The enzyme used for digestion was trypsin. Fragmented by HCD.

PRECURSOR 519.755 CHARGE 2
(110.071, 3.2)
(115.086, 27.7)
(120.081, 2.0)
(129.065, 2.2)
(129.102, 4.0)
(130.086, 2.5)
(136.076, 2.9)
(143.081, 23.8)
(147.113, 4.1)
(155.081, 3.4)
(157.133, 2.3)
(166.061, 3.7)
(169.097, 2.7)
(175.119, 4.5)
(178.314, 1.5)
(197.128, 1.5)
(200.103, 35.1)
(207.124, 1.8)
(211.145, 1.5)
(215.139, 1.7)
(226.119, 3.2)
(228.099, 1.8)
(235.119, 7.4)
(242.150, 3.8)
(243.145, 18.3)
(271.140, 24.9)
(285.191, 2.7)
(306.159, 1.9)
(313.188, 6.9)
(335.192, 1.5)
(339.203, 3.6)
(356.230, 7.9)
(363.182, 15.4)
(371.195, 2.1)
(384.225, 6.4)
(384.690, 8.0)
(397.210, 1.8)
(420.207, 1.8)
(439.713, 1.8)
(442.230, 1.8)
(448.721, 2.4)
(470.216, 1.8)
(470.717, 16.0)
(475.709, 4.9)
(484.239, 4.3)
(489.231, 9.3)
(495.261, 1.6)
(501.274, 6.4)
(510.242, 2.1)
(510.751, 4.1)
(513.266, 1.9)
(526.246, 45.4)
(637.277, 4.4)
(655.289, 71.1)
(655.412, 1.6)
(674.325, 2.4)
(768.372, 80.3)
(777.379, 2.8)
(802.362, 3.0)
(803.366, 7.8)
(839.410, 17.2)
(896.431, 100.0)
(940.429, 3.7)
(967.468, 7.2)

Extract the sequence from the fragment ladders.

Precursor m/z 519.755 at 2+ works out to 1037.495 Da neutral mass.

y series, reading in from the C-terminus, initial value water plus a proton (19.018):
y1 175.119: +156.101 = R
y2 306.159: +131.040 = M
y3 363.182: +57.023 = G
y4 526.246: +163.064 = Y
y5 655.289: +129.043 = E
y6 768.372: +113.083 = L/I
y7 839.410: +71.038 = A
y8 896.431: +57.021 = G
y9 967.468: +71.037 = A
Subtract the last y ion from the whole peptide (MH+): 71.03 = A

b series (read from the N-terminus; start 1.007, a proton):
b2 143.081: +142.074 = possibly A + A
b3 200.103: +57.022 = G
b4 271.140: +71.037 = A
b5 384.225: +113.085 = L/I
b6 513.266: +129.041 = E

The peptide in the match is AAGALEYGMR, at 1037.496 Da by calculation. The mass differences alone cannot distinguish L from I.

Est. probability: 99%
Ions assigned:
y1 175.12
y2 306.16
y3 363.18
y4 526.25
y5 655.29
y6 768.37
y6²⁺ 384.69
y7 839.41
y7²⁺ 420.21
y8 896.43
y8²⁺ 448.72
y9 967.47
y9²⁺ 484.24
b2 143.08
b3 200.10
b4 271.14
b5 384.23
b6 513.27
y5-H2O 637.28
y8-H2O²⁺ 439.71
b6-H2O 495.26
a2 115.09
a4 243.15
a5 356.23
precursor-H2O²⁺ 510.75
int. AG 129.07
int. GAL 242.15
int. AGAL 313.19
int. GALE 371.20
Y immonium 136.08